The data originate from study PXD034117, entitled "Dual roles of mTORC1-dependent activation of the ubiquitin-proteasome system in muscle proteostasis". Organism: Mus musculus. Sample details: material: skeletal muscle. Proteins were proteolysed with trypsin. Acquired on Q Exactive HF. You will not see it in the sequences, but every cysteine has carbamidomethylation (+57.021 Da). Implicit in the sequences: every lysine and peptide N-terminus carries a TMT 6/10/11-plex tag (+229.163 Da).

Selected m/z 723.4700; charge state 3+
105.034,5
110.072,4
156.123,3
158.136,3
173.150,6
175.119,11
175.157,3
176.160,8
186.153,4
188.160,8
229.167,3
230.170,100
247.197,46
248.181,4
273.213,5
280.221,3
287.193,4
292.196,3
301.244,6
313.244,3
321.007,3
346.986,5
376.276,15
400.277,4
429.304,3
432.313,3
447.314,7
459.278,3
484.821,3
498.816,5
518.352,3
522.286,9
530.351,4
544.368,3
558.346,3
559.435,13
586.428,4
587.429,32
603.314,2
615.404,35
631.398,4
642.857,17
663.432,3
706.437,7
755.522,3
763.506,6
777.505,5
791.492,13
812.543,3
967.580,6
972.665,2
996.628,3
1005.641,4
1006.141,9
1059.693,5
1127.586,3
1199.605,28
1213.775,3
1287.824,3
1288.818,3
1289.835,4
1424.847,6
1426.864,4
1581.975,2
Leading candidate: KPAGPSISKPAAK (near certain, 99%)
Intensity explained: 47%
Backbone bonds with an ion: 10 of 12
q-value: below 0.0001
Source protein: Myosin light chain 6B (Myl6b, Q8CI43)
Position in protein: 11-23
Species: Mus musculus
Order not fixed by the main ion series: P2-A3, P5-S6
Assignments:
105.034,5 (none)
110.072,4 (none)
156.123,3 (none)
158.136,3 (none)
173.150,6 (none)
175.119,11 (none)
175.157,3 (none)
176.160,8 (none)
186.153,4 (none)
188.160,8 (none)
229.167,3 (none)
230.170,100 (cleaved tag)
247.197,46 (none)
248.181,4 (none)
273.213,5 (none)
280.221,3 (none)
287.193,4 (none)
292.196,3 (none)
301.244,6 (none)
313.244,3 (none)
321.007,3 (none)
346.986,5 (none)
376.276,15 (y1)
400.277,4 (none)
429.304,3 (y2-H2O)
432.313,3 (none)
447.314,7 (y2)
459.278,3 (none)
484.821,3 (none)
498.816,5 (b6 2+)
518.352,3 (y3)
522.286,9 (none)
530.351,4 (y6 2+)
544.368,3 (none)
558.346,3 (none)
559.435,13 (a1)
586.428,4 (none)
587.429,32 (b1)
603.314,2 (none)
615.404,35 (y4)
631.398,4 (none)
642.857,17 (none)
663.432,3 (none)
706.437,7 (none)
755.522,3 (b3)
763.506,6 (none)
777.505,5 (b9 2+)
791.492,13 (y12 2+)
812.543,3 (b4)
967.580,6 (none)
972.665,2 (y5)
996.628,3 (b6)
1005.641,4 (none)
1006.141,9 (none)
1059.693,5 (y6)
1127.586,3 (none)
1199.605,28 (none)
1213.775,3 (none)
1287.824,3 (none)
1288.818,3 (none)
1289.835,4 (none)
1424.847,6 (none)
1426.864,4 (none)
1581.975,2 (y12)